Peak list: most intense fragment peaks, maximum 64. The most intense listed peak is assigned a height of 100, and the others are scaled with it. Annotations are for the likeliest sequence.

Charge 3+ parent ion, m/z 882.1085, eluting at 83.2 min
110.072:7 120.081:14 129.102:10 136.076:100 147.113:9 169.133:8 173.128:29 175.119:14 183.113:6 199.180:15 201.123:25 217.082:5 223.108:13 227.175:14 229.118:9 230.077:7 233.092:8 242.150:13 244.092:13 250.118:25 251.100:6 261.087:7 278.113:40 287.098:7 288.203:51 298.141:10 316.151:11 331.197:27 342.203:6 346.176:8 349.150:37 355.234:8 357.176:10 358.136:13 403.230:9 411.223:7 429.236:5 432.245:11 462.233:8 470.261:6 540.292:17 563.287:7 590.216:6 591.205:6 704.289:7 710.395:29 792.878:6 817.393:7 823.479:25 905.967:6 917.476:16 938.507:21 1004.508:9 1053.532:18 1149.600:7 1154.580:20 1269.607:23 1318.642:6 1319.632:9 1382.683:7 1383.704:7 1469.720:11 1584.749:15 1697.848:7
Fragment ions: 110.072 [immonium H], 136.076 [immonium Y], 173.128 [a2], 175.119 [y1], 183.113 [b2-H2O], 199.180 [IL-CO internal], 201.123 [b2], 217.082 [DT internal], 227.175 [IL internal], 229.118 [ID internal], 230.077 [ND internal], 242.150 [GAI internal], 244.092 [DGA internal], 250.118 [YN-CO internal], 278.113 [YN internal], 287.098 [NDG internal], 288.203 [y2], 298.141 [IDS-H2O internal], 316.151 [IDS internal], 342.203 [LID internal], 346.176 [b3-H2O], 355.234 [GAIL internal], 357.176 [DGAI internal], 358.136 [NDGA internal], 403.230 [y3], 429.236 [LIDS internal], 540.292 [y4], 704.289 [b7-NH3], 710.395 [y6], 792.878 [y14++], 823.479 [y7], 905.967 [y16++], 938.507 [y8], 1053.532 [y9], 1154.580 [y10], 1269.607 [y11], 1382.683 [y12], 1469.720 [y13], 1584.749 [y14], 1697.848 [y15]
Best hit: LSYNDGAILIDSLDTN[+0.9840]DIGLHDLR (high)
Mods: deamidation on N16; Molecular formula: C114H182N30O42; Explained intensity: 73%; Precursor neutral mass: 2643.304 Da; Order not shown by the fragments: L1-S2, Y3-I8, G19-L20

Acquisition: The sample material stems from Drosophila melanogaster. The proteins underwent trypsin digestion. Acquisition details: instrument Q Exactive, fragmentation HCD.